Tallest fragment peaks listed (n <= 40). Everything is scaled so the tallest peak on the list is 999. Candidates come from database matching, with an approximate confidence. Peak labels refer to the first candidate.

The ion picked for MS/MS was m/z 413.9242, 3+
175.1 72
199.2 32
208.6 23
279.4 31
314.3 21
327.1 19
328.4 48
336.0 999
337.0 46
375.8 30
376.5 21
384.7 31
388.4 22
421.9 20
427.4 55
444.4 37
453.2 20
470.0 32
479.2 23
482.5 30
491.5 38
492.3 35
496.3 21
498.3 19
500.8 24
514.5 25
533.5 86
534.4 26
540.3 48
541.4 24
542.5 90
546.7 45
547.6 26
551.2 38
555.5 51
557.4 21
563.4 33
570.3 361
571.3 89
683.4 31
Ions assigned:
| m/z | ion |
|---|---|
| 175.1 | y1+ +R |
| 444.4 | y3+ +LR |
| 557.4 | y4+ +L |
| 336.0 | y5++ +I |
| 421.9 | y7++ +GD |
| 570.3 | b5+ |
| 683.4 | b6+ +I |
| 533.5 | b9++ +LLR |
| 571.3 | b5+ 13C |
Leading candidate: LQRGDILLRR (prob. 98%)
PTMs: none; Calculated monoisotopic mass: 1238.7571 Da; Precursor error: -5.1 ppm; Matched intensity: 63%; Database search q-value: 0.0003; Stretches of unproven order: L1-R3, G4-D5, L8-R9

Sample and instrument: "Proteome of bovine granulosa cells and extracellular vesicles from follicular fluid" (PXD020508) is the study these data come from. The sample under study is from Bos taurus. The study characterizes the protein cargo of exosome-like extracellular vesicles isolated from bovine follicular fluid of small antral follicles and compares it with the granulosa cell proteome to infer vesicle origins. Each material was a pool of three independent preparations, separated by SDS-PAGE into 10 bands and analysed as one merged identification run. The sample: material: follicular fluid extracellular vesicles; setting: small antral follicles 3-6 mm; extract: SDS-PAGE 10 bands, in-gel trypsin digest. Digested with trypsin. Mass spectrometer used: LTQ Orbitrap Velos. Low-resolution MS/MS; allow 0.5 m/z on fragment masses.